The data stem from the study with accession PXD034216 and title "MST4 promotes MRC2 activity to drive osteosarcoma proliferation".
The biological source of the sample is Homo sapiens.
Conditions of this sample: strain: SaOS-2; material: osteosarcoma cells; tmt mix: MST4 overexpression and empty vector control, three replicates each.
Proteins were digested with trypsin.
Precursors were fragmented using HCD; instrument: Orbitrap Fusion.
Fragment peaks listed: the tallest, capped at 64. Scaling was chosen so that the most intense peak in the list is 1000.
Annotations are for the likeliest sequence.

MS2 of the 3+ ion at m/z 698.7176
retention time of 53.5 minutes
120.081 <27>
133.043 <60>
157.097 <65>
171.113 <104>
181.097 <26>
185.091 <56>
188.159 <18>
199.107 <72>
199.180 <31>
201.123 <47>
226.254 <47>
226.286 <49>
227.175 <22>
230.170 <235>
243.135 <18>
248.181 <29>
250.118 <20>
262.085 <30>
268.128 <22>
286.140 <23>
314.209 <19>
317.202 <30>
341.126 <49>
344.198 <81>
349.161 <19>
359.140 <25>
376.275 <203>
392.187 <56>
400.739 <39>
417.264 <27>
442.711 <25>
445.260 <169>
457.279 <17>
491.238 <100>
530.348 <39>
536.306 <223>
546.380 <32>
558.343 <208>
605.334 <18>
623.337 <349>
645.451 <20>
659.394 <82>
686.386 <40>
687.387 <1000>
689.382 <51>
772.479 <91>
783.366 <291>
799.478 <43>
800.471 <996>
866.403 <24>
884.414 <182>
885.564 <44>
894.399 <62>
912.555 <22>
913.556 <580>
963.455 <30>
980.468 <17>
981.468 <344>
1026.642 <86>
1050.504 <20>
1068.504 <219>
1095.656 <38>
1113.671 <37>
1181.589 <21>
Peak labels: Imm-C(cam) = 133.043, internal SP-CO = 157.097, internal PT-CO = 171.113, internal PT-H2O = 181.097, internal SP = 185.091, internal PT = 199.107, internal LL-CO = 199.180, internal IS = 201.123, internal LL = 227.175, whole tag = 230.170, internal LE = 243.135, internal TC[Carbamidomethyl] = 262.085, internal SPT-H2O = 268.128, internal SPT = 286.140, internal LIS = 314.209, b1 = 317.202, internal PTC[Carbamidomethyl]-H2O = 341.126, internal PTC[Carbamidomethyl] = 359.140, y1 = 376.275, y4^2+ = 392.187, a2 = 417.264, y5^2+ = 442.711, b2 = 445.260, y6^2+ = 491.238, a3 = 530.348, y2 = 536.306, b3 = 558.343, y3 = 623.337, a4 = 659.394, b4 = 687.387, a5 = 772.479, y4 = 783.366, b5 = 800.471, y5-H2O = 866.403, y5 = 884.414, a6 = 885.564, b6 = 913.556, y6-H2O = 963.455, y6 = 981.468, b7 = 1026.642, y7 = 1068.504, b8-H2O = 1095.656, b8 = 1113.671, y8 = 1181.589
Proposed peptide: [TMT6plex]-SQLELLISPTC[Carbamidomethyl]SC[Carbamidomethyl]K[TMT6plex]
Assignment confidence: almost certain, 99%
Intensity explained: 91%; Backbone bonds with an ion: 13 of 13; Protein match: Sister chromatid cohesion protein PDS5 homolog A (PDS5A, Q29RF7); Residues: 571-584; Organism: Homo sapiens